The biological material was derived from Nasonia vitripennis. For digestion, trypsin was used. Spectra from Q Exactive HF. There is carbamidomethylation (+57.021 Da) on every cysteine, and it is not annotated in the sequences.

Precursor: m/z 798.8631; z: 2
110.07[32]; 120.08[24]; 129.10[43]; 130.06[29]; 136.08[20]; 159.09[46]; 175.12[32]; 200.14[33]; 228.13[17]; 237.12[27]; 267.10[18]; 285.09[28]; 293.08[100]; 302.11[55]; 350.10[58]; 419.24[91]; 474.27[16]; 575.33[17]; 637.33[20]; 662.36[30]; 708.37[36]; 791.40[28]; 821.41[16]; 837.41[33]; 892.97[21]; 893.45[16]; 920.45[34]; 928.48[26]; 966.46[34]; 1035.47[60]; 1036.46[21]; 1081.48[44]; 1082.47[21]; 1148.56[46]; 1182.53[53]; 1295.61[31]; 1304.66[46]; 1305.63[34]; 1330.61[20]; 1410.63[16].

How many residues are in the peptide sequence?
13 amino acid residues.

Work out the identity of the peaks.
y1	175.12
y4	474.27
y5	637.33
y6	708.37
y7	837.41
y8	966.46
y9	1081.48
y10	1182.53
y11	1295.61
y12	1410.63
b2	302.11
Y immonium	136.08
W immonium	159.09

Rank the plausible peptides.
* WDLTDEEAYELGR (prob. 99%)

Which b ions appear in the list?
b2.

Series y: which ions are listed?
y1, y4, y5, y6, y7, y8, y9, y10, y11 and y12.